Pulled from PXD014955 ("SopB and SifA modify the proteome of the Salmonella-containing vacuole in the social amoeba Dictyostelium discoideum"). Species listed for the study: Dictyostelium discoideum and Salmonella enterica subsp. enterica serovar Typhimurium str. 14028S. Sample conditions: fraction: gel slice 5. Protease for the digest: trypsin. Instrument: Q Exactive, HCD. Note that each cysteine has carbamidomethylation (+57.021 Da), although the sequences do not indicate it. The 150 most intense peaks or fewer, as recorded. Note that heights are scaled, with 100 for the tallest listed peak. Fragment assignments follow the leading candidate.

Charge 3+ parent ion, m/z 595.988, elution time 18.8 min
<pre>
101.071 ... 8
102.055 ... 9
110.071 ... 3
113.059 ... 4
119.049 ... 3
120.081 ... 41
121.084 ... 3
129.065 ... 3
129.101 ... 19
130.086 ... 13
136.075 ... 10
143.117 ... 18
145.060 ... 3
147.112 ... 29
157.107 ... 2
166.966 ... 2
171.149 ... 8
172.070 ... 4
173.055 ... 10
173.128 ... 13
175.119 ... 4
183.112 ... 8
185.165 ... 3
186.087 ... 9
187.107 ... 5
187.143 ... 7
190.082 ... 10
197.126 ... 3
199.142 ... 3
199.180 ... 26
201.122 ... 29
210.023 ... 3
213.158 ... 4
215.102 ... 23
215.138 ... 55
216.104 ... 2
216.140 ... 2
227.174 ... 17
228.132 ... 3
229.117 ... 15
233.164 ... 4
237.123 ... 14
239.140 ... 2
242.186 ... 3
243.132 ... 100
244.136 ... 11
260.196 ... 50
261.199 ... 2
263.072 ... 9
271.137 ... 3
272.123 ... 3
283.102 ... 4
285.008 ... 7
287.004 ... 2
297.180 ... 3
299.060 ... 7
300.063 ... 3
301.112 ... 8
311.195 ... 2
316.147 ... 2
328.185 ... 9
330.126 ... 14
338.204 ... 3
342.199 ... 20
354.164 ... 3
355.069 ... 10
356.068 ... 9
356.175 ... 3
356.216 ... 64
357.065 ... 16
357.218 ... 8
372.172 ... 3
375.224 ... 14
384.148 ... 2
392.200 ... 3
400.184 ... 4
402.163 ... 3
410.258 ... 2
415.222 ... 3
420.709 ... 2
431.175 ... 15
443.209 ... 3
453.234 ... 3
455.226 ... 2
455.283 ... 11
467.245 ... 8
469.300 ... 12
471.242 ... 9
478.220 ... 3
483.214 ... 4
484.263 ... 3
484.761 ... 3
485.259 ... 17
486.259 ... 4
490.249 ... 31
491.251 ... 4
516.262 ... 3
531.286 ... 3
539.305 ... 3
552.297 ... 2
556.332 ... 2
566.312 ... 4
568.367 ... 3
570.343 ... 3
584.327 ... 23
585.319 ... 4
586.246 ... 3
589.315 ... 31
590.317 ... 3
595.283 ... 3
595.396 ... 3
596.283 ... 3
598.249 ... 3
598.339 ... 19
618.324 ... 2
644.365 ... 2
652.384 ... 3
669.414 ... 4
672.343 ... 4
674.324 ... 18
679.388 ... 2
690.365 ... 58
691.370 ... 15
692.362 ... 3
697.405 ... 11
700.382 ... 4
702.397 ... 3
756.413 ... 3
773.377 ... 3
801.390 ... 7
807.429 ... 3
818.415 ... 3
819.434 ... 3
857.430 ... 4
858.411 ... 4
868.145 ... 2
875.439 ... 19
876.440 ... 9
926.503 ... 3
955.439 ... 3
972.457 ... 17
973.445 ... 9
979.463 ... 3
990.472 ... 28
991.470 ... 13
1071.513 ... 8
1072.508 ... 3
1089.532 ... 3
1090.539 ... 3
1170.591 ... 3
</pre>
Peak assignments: 147.112 y1 +K; 260.196 y2 +I; 375.224 y3 +D; 490.249 y4 +D; 589.315 y5 +V; 690.365 y6 +T; 818.415 y7 +Q; 875.439 y8 +G; 990.472 y9 +D; 1089.532 y10 +V; 243.132 b2 +LE; 356.216 b3 +L; 469.300 b4 +I; 598.339 b5 +E; 697.405 b6 +V; 129.101 y1-H2O; 130.086 y1-NH3; 242.186 y2-H2O; 801.390 y7-NH3; 857.430 y8-H2O; 858.411 y8-NH3; 972.457 y9-H2O; 973.445 y9-NH3; 1170.591 y11-H2O; 338.204 b3-H2O; 215.138 a2; 570.343 a5; 669.414 a6; 145.060 internal DG-CO; 171.149 internal VV-CO; 173.055 internal DG; 173.128 internal TV-CO; 183.112 internal TV-H2O; 186.087 internal GQ; 187.107 internal VD-CO; 199.142 internal VV; 199.180 internal LI-CO; 201.122 internal TV; 215.102 internal VD; 227.174 internal LI; 229.117 internal EV; 272.123 internal VDG; 301.112 internal DGQ; 316.147 internal TVD; 328.185 internal EVV; 330.126 internal VDD; 342.199 internal IEV; 402.163 internal DGQT; 431.175 internal TVDD; 443.209 internal EVVD; 455.283 internal LIEV; 485.259 internal ELIE; 101.071 Q immonium; 102.055 E immonium; 216.104 internal VD isotope; 216.140 a2 isotope; 244.136 b2 isotope; 261.199 y2 isotope; 357.218 b3 isotope; 486.259 internal ELIE isotope; 491.251 y4 isotope; 590.317 y5 isotope; 691.370 y6 isotope; 876.440 y8 isotope; 991.470 y9 isotope; 1090.539 y10 isotope
Proposed sequence: LELIEVVDGQTVDDIK
Match confidence: very strong, 99%
Modified residues: none
Molecular formula: C78H132N18O29
Theoretical neutral mass: 1784.9408 Da
Backbone bonds with an ion: 14 of 15
From protein: Probable succinyl-CoA:3-ketoacid coenzyme A transferase, mitochondrial (oxct1, Q54JD9)
Protein positions: 473-488
Precursor neutral mass: 1784.942 Da